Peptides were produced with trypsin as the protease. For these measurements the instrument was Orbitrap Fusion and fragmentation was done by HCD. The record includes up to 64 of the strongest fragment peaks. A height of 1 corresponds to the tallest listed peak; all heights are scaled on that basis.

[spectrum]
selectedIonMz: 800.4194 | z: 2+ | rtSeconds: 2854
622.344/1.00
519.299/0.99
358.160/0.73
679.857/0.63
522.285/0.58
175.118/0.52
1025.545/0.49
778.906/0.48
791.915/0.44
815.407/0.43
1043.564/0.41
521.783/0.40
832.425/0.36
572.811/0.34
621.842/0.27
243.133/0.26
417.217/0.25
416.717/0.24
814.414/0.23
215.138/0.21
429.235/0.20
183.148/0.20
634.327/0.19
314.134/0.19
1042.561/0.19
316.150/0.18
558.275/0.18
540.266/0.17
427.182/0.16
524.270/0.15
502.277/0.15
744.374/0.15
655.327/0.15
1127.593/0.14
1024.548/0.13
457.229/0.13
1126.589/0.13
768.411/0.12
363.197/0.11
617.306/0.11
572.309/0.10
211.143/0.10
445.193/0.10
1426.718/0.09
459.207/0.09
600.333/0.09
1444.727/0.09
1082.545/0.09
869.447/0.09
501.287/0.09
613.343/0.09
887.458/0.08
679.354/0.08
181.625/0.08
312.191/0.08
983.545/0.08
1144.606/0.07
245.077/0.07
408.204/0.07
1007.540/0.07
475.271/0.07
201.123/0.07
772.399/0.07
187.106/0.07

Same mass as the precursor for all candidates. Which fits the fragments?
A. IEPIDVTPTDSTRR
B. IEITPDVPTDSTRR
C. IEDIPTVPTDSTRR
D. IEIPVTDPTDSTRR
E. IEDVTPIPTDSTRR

IEDVTPIPTDSTRR, listed as E. b and y ions matched: 8 for A, 8 for B, 10 for C, 8 for D and 16 for E.

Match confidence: high
What each peak is: 175.118 = y_1, 519.299 = y_4, 634.327 = y_5, 832.425 = y_7, 416.717 = y_7^2, 1042.561 = y_9, 521.783 = y_9^2, 572.309 = y_10^2, 621.842 = y_11^2, 679.354 = y_12^2, 243.133 = b_2, 358.160 = b_3, 457.229 = b_4, 558.275 = b_5, 655.327 = b_6, 768.411 = b_7, 501.287 = y_4-H2O, 502.277 = y_4-NH3, 814.414 = y_7-H2O, 408.204 = y_7-NH3^2, 1024.548 = y_9-H2O, 1126.589 = y_10-NH3, 540.266 = b_5-H2O, 215.138 = a_2, 429.235 = a_4, 183.148 = internal PI-CO, 201.123 = internal VT, 211.143 = internal PI, 245.077 = internal ED, 312.191 = internal TPI, 314.134 = internal PTD, 316.150 = internal DVT, 445.193 = internal EDVT, 524.270 = internal PIPTD, 417.217 = y_7^2 iso1, 1127.593 = y_10-NH3 iso1